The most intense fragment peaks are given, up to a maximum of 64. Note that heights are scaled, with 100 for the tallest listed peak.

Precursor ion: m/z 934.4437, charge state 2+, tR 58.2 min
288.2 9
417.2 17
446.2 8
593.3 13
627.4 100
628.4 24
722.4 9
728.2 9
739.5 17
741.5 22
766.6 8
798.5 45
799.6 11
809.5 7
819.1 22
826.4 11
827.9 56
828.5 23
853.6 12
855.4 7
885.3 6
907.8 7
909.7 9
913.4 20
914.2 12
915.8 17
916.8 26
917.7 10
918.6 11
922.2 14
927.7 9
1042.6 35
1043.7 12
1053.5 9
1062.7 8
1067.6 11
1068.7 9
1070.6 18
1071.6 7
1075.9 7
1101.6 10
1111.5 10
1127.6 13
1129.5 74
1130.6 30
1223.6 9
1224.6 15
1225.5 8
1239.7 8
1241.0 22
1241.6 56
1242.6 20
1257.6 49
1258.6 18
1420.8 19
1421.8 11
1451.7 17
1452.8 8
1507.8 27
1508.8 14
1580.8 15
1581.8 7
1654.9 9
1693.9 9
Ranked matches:
- NVFSYQSDEGNPLELR	99%
Chemical formula: C81H122N22O29 | Explained intensity: 76% | Observed mass: 1866.873 Da | Cleavage: one end was not made by the enzyme | Stretches of unproven order: N1-V2, P12-L13
Matched peaks: {"288.2": "y(2)+", "417.2": "y(3)+", "627.4": "y(5)+", "741.5": "y(6)+", "798.5": "y(7)+", "927.7": "y(8)+", "1042.6": "y(9)+", "1129.5": "y(10)+", "1257.6": "y(11)+", "1420.8": "y(12)+", "1507.8": "y(13)+", "1654.9": "y(14)+", "827.9": "y(14)++", "739.5": "b(6)+", "826.4": "b(7)+", "1070.6": "b(9)+", "1127.6": "b(10)+", "1241.6": "b(11)+", "1451.7": "b(13)+", "1580.8": "b(14)+", "1693.9": "b(15)+", "1239.7": "y(11)-H2O+", "819.1": "y(14)-H2O++", "593.3": "b(5)-H2O+", "722.4": "b(6)-NH3+", "809.5": "b(7)-NH3+", "1053.5": "b(9)-NH3+", "1223.6": "b(11)-H2O+", "1224.6": "b(11)-NH3+", "628.4": "y(5)+ isotope", "799.6": "y(7)+ isotope", "1043.7": "y(9)+ isotope", "1071.6": "b(9)+ isotope", "1130.6": "y(10)+ isotope", "1225.5": "b(11)-NH3+ isotope", "1242.6": "b(11)+ isotope", "1258.6": "y(11)+ isotope", "1421.8": "y(12)+ isotope", "1452.8": "b(13)+ isotope", "1508.8": "y(13)+ isotope", "1581.8": "b(14)+ isotope"}

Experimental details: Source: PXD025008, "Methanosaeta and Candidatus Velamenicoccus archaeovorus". Sample details: run type: fraction series; organism: Methanosaeta and Candidatus Velamenicoccus archaeovorus (enrichment culture); material: cells; medium: methanogenic medium with limonene as carbon source; fraction: gel slice 10. Proteins were digested with trypsin. Instrument: LTQ Orbitrap Velos, CID. MS2 resolution: low (0.5 m/z tolerance).